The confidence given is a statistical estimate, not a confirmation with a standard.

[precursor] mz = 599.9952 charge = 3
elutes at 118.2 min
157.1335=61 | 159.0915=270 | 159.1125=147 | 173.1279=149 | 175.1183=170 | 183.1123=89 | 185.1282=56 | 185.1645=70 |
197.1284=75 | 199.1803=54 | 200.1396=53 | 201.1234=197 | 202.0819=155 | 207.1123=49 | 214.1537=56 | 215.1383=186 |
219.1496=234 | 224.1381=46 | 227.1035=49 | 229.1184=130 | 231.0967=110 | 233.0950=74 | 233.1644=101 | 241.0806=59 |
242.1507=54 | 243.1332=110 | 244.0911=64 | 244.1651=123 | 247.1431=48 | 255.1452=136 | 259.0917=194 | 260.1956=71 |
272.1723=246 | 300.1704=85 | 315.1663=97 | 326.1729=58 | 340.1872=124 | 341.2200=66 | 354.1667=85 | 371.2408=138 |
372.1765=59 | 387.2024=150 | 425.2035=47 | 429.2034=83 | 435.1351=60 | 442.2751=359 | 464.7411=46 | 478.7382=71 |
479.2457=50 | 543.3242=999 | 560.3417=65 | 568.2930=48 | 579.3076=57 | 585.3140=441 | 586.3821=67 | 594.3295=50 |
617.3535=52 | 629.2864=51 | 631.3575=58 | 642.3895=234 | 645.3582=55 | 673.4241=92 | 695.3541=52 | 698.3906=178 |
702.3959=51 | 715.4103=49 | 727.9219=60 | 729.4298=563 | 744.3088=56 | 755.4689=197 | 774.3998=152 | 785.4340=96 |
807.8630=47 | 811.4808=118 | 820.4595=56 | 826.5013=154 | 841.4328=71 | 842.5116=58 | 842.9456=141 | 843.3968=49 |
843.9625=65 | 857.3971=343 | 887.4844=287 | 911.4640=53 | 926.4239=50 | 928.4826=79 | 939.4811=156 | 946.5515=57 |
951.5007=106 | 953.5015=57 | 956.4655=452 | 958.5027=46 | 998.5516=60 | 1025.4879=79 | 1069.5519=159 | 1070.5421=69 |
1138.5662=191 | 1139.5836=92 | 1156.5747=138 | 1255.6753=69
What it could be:
1) LDDDRIEVLSVTAVPR	confident
PTMs: none
Theoretical neutral mass: 1796.9632 Da
Error: +0.3 ppm
Share of listed intensity explained: 44%
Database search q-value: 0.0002
Source protein: DNA-directed RNA polymerase subunit beta (rpoB, O67762)
Residues: 325-340
Protein's organism: Aquifex aeolicus
Observed mass: 1796.964 Da
Termini: one end was not made by the enzyme
Ions assigned:
y1 175.1183
internal VP 197.1284
a2 201.1234
internal IE-CO 215.1383
b2 229.1184
internal IE 243.1332
y2-NH3 255.1452
y2 272.1723
y3 371.2408
b7++ 429.2034
y4 442.2751
b8++ 478.7382
y5 543.3242
precursor-NH3+++ 594.3295
y6 642.3895
y13++ 727.9219
y7 729.4298
y14++ 785.4340
y8 842.5116
y15++ 842.9456
b7 857.3971
b8 956.4655
b9 1069.5519
b10-H2O 1138.5662
b10 1156.5747

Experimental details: Organism: Aquifex aeolicus. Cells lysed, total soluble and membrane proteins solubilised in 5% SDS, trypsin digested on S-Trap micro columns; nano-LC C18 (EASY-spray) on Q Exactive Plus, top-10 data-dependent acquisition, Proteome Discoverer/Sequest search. Recorded for this sample: strain: VF5; material: cells; medium: SME mineral medium with thiosulfate under H2/CO2; time: late exponential phase; extract: total protein extract (5% SDS), S-Trap digestion. Digestion enzyme: trypsin. Spectra were acquired by HCD fragmentation.